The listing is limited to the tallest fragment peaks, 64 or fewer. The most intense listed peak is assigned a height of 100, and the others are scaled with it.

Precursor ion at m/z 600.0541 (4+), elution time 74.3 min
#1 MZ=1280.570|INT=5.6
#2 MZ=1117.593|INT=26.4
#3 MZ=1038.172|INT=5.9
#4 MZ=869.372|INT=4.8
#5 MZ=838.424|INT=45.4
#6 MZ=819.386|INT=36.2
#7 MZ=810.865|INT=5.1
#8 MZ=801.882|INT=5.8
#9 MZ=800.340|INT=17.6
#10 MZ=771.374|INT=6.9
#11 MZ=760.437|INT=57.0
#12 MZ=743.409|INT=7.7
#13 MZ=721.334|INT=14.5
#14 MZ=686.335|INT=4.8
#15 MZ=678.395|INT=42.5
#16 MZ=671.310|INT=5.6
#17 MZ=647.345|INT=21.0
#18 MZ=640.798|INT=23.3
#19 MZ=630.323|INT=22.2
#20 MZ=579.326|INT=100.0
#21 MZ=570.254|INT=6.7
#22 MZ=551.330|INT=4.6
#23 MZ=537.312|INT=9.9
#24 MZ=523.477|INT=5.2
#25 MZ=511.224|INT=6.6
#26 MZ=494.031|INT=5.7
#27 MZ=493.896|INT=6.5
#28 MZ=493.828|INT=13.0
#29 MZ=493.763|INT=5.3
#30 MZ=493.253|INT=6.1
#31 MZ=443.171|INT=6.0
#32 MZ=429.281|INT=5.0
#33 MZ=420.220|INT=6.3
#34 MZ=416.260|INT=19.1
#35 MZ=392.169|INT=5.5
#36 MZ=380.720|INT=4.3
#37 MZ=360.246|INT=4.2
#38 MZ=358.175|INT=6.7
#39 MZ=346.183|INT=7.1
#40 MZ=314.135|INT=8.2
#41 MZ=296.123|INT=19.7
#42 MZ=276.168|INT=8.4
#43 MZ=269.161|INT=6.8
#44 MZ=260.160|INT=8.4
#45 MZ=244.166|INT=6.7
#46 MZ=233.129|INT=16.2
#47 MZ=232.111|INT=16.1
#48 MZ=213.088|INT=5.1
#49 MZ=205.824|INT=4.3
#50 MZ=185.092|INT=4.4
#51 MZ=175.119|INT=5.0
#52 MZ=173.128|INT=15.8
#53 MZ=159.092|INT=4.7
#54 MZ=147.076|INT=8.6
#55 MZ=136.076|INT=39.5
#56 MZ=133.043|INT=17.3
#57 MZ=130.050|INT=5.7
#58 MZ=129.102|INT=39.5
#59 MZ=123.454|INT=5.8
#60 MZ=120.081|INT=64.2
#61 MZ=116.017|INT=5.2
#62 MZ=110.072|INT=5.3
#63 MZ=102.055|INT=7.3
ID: KYQLNLPPYPDTEC[Carbamidomethyl]VYRLQ
Match confidence: 99%
Competing matches: none
Intensity explained: 62%
Species: Homo sapiens
Neutral mass: 2396.187 Da
Order not fixed by the main ion series: K1-Q3, L4-N5, P7-Y9, P10-E13
Peak annotations:
102.055 → immonium E
130.050 → y1-NH3
133.043 → immonium C(cam)
136.076 → immonium Y
147.076 → y1
185.092 → PD-CO internal
213.088 → PD internal
260.160 → y2
296.123 → PDT-H2O internal
314.135 → PDT internal
358.175 → PPY internal
380.720 → b6++
416.260 → y3
420.220 → b3
570.254 → PPYPD internal
579.326 → y4
630.323 → b5-NH3
640.798 → y10++
647.345 → b5
678.395 → y5
743.409 → b6-NH3
760.437 → b6
771.374 → b13-H2O++
810.865 → y13-NH3++
819.386 → y13++
838.424 → y6
1117.593 → b9
1280.570 → y10

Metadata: Taxonomy: Homo sapiens. The sample: clinical group: acute myeloid leukemia; method: Q Exactive LC-MS/MS. Fragmentation was carried out by HCD.